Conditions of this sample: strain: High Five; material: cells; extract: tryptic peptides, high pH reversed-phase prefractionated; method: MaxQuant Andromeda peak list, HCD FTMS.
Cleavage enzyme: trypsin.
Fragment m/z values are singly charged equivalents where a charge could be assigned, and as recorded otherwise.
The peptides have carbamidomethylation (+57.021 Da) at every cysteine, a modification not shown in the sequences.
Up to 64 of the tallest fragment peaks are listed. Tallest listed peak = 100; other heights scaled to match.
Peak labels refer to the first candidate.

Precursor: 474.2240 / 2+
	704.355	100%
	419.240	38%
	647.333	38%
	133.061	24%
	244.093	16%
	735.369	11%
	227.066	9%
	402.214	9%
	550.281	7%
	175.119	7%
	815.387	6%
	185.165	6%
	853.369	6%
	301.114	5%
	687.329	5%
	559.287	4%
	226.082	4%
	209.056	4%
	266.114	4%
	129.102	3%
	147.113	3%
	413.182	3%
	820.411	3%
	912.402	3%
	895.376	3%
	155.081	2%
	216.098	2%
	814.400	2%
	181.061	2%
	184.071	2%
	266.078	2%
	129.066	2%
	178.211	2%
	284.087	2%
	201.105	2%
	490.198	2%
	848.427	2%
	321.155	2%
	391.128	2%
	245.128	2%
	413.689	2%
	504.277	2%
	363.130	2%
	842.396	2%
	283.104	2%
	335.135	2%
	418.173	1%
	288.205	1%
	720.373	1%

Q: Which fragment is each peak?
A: 155.081 is internal GP, 175.119 is y(1), 216.098 is a(2), 226.082 is b(2)-H2O, 227.066 is b(2)-NH3, 244.093 is b(2), 245.128 is internal PF, 283.104 is b(3)-H2O, 284.087 is b(3)-NH3, 301.114 is b(3), 402.214 is y(3)-NH3, 419.240 is y(3), 550.281 is y(4), 647.333 is y(5), 687.329 is y(6)-NH3, 704.355 is y(6), 815.387 is y(7)-NH3

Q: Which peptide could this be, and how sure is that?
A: DQGPMPFR (near certain, 99%)

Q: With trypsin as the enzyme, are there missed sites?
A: The peptide contains none.

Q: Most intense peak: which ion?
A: m/z 704.355 = y(6); the last 6 residues (GPMPFR), charge 1+.

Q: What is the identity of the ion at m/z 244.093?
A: The ion observed at m/z 244.093 is b(2). It represents the first 2 residues (DQ), charge 1+.

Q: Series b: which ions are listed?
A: b2 and b3.